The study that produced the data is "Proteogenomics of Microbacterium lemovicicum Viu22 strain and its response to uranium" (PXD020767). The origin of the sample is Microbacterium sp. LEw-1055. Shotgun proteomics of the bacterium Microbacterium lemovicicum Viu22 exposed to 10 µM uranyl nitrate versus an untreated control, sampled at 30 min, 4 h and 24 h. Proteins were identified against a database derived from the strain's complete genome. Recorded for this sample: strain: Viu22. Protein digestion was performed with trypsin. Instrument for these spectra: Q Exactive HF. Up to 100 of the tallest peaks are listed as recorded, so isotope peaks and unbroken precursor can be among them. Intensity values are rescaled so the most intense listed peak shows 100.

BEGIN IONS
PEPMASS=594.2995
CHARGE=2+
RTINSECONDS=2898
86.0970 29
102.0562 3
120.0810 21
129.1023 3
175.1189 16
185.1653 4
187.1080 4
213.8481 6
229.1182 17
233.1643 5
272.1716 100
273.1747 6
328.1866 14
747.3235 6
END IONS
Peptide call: LDVLASDSDPR (0.99)
PTMs: none
Molecular formula: C49H82N14O20
Calculated monoisotopic mass: 1186.5830 Da
Matched intensity: 81%
Cleavages seen: 5 of 10
Annotation: 175.1189 is y1, 272.1716 is y2, 747.3235 is y7, 229.1182 is b2, 328.1866 is b3, 86.0970 is imm. L/I, 273.1747 is y2 M+1